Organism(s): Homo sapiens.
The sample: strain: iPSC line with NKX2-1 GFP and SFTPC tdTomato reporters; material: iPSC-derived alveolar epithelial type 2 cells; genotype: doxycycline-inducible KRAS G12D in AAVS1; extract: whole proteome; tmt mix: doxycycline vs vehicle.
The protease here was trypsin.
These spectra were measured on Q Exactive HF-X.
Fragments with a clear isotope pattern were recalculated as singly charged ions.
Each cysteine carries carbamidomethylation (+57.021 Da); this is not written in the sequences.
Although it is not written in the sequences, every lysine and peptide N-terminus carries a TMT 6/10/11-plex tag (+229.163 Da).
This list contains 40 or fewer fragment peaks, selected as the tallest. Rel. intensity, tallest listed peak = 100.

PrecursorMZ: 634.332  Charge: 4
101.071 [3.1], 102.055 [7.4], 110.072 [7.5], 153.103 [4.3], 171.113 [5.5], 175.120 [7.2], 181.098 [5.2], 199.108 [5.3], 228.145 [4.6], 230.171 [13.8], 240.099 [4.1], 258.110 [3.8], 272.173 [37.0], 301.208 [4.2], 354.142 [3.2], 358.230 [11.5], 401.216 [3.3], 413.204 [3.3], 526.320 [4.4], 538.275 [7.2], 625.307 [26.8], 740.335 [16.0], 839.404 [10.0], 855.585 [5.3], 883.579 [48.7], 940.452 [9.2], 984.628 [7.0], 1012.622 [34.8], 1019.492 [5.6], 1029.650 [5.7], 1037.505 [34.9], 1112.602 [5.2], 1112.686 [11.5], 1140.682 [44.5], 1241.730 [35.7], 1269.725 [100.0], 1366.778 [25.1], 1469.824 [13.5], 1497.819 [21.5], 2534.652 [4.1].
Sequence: AGPAKEQEPMPTVDSHEPR
Estimated confidence: firm, 99%
Modified residues: only the fixed ones
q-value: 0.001
Organism: Homo sapiens
Fragment matches:
175.120,y1 +R
272.173,y2 +P
401.216,y3 +E
538.275,y4 +H
625.307,y5 +S
740.335,y6 +D
839.404,y7 +V
940.452,y8 +T
1037.505,y9 +P
301.208,b1 +A
358.230,b2 +G
526.320,b4 +PA
883.579,b5 +K
1012.622,b6 +E
1140.682,b7 +Q
1269.725,b8 +E
1366.778,b9 +P
1497.819,b10 +M
1019.492,y9-18
855.585,a5
984.628,a6
1112.686,a7
1241.730,a8
1469.824,a10
171.113,PT-28 internal
181.098,PT-18 internal
199.108,PT internal
240.099,EQ-18 internal
258.110,EQ internal
354.142,SHE internal
413.204,PTVD internal
101.071,Imm-Q
102.055,Imm-E
110.072,Imm-H
230.171,whole tag